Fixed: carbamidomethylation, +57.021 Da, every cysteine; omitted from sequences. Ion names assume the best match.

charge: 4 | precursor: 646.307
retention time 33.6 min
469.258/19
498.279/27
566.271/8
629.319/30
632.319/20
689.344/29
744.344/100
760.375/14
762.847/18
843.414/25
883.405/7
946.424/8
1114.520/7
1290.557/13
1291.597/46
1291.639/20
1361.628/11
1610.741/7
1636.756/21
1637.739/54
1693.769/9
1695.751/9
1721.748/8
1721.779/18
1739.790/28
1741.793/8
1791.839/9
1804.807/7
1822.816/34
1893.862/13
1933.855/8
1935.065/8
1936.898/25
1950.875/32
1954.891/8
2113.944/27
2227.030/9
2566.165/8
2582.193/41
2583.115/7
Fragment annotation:
- y4, 498.279
- y5, 629.319
- y6, 744.344
- y7, 843.414
- y14, 1636.756
- y15 2+, 883.405
- y16, 1822.816
- y17, 1893.862
- y18, 1950.875
- y19, 2113.944
- y20, 2227.030
- b4, 469.258
- b5, 632.319
- b6, 689.344
- b7, 760.375
- b13, 1361.628
- b14 2+, 762.847
- b16, 1739.790
- y16-H2O, 1804.807
- y18-NH3, 1933.855
- b16-H2O, 1721.779
- prec 2+, 1291.597
- prec, 2582.193
Top hit: HFALYGAGESGRDYNTVDMSHVR, 99%
Modified residues: none; Formula: C111H164N34O36S; Calculated monoisotopic mass: 2581.1768 Da; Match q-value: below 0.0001; Protein: Periplasmic beta-glucosidase (bglX, A0A3M7L6Z4); Species: Chryseobacterium nematophagum; Observed mass: 2581.199 Da

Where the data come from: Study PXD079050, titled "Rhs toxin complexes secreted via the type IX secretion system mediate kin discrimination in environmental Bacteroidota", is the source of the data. The specimen is from Chryseobacterium nematophagum. Experimental condition: material: culture supernatant (secreted proteins); time: overnight culture; extract: TCA precipitation. The digest was prepared with trypsin. The instrument in this experiment was timsTOF HT.